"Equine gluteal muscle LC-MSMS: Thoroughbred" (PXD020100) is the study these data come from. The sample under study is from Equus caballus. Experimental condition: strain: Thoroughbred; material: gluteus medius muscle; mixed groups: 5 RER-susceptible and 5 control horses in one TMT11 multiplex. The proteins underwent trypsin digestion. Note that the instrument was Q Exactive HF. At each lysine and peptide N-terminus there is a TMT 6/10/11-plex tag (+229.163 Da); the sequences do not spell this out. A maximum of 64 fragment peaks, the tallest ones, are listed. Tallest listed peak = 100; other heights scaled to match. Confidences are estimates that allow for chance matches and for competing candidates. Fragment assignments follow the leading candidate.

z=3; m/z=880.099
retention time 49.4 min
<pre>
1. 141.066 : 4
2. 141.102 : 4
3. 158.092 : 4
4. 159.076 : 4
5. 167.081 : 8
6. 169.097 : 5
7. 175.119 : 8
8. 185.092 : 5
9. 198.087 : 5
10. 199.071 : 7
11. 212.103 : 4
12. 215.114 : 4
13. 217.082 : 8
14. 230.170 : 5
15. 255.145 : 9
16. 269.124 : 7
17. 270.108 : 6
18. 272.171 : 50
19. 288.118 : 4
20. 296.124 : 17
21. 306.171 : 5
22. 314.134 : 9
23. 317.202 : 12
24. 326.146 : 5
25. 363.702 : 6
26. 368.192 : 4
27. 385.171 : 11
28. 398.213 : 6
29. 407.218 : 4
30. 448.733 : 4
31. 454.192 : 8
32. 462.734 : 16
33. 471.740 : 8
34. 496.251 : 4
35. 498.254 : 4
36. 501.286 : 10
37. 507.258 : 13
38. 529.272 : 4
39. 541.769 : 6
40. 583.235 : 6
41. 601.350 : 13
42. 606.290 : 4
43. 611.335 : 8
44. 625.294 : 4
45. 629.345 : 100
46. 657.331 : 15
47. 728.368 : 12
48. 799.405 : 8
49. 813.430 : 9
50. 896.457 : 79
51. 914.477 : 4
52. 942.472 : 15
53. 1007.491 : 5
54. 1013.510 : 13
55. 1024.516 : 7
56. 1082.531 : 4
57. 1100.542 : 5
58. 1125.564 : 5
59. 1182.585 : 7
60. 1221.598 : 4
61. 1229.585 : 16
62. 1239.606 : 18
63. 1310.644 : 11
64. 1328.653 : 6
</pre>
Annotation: internal AS-H2O 141.066, internal PA-CO 141.102, y1-NH3 158.092, internal AS 159.076, internal PS-H2O 167.081, internal PA 169.097, y1 175.119, internal PS 185.092, internal SE-H2O 199.071, internal SE 217.082, cleaved tag 230.170, y2-NH3 255.145, internal SEA-H2O 270.108, y2 272.171, internal SEA 288.118, internal PSE-H2O 296.124, internal PSE 314.134, b1 317.202, internal QPAA 368.192, internal PSEA 385.171, y9++ 448.733, internal PAAGAQ 496.251, b3 501.286, y4 529.272, a4 601.350, b4-H2O 611.335, b4 629.345, y6 657.331, y7 728.368, y8 799.405, b6 813.430, y9 896.457, a7 914.477, b7 942.472, y10-NH3 1007.491, b8 1013.510, y10 1024.516, b9-H2O 1082.531, b9 1100.542, y11 1125.564, y12 1182.585, y13-H2O 1221.598, b10 1229.585, y13 1239.606, y14 1310.644, b11 1328.653
Peptide: SPSQPSEASEVAGGTQPAAGAQEPR
Reliability: almost certain
Runners-up: nothing close
Bond coverage: 20 of 24 | Source protein: Bridging integrator 1 (BIN1, A0A3Q2IC97) | Location: 320-344 | Taxon: Equus caballus | Precursor neutral mass: 2637.275 Da | Order not fixed by the main ion series: P2-S3, P5-S6, G20-A21, Q22-E23